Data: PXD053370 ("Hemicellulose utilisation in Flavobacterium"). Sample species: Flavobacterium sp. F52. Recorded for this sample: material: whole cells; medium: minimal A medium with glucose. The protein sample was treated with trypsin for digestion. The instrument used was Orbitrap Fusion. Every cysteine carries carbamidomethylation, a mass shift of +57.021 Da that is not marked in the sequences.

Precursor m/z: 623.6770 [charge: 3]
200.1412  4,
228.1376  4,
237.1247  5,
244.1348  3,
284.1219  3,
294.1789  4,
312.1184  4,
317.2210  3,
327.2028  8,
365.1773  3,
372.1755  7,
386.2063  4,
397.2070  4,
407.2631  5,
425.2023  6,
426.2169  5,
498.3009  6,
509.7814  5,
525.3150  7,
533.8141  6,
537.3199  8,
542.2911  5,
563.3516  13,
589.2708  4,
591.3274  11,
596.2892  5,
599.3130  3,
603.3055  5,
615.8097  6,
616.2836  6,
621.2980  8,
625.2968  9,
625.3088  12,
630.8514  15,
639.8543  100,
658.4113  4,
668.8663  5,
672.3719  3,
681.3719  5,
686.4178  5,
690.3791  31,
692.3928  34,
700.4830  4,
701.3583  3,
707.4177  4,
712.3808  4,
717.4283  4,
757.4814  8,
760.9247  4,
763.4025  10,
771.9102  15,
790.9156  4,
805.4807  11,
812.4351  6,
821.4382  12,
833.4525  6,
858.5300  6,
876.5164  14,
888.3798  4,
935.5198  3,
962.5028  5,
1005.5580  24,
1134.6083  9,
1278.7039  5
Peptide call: NLVYTPN[+0.9840]AHTVVIELGK - 0.98
Molecular formula: C85H137N21O26
Monoisotopic mass: 1868.0044 Da
Precursor error: +2.6 ppm
Matched intensity: 50%
Bond coverage: 13 of 16
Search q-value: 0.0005
Precursor neutral mass: 1868.009 Da
Order not shown by the fragments: N1-L2, V12-I13, G16-K17
Peak assignments:
200.1412  4 a2+,
228.1376  4 b2+,
237.1247  5 none,
244.1348  3 none,
284.1219  3 int PN[+0.9840]A,
294.1789  4 none,
312.1184  4 none,
317.2210  3 y3+,
327.2028  8 b3+,
365.1773  3 none,
372.1755  7 none,
386.2063  4 none,
397.2070  4 none,
407.2631  5 none,
425.2023  6 none,
426.2169  5 none,
498.3009  6 y9++,
509.7814  5 none,
525.3150  7 none,
533.8141  6 y10++,
537.3199  8 none,
542.2911  5 none,
563.3516  13 none,
589.2708  4 none,
591.3274  11 y11++,
596.2892  5 none,
599.3130  3 none,
603.3055  5 none,
615.8097  6 none,
616.2836  6 none,
621.2980  8 int PN[+0.9840]AHTV,
625.2968  9 none,
625.3088  12 none,
630.8514  15 y12-H2O++,
639.8543  100 y12++,
658.4113  4 y6+,
668.8663  5 none,
672.3719  3 none,
681.3719  5 y13-H2O++,
686.4178  5 none,
690.3791  31 y13++,
692.3928  34 none,
700.4830  4 none,
701.3583  3 none,
707.4177  4 none,
712.3808  4 b13++,
717.4283  4 none,
757.4814  8 y7+,
760.9247  4 none,
763.4025  10 y14-NH3++,
771.9102  15 y14++,
790.9156  4 none,
805.4807  11 none,
812.4351  6 y15-H2O++,
821.4382  12 y15++,
833.4525  6 b15++,
858.5300  6 y8+,
876.5164  14 none,
888.3798  4 none,
935.5198  3 none,
962.5028  5 none,
1005.5580  24 none,
1134.6083  9 none,
1278.7039  5 y12+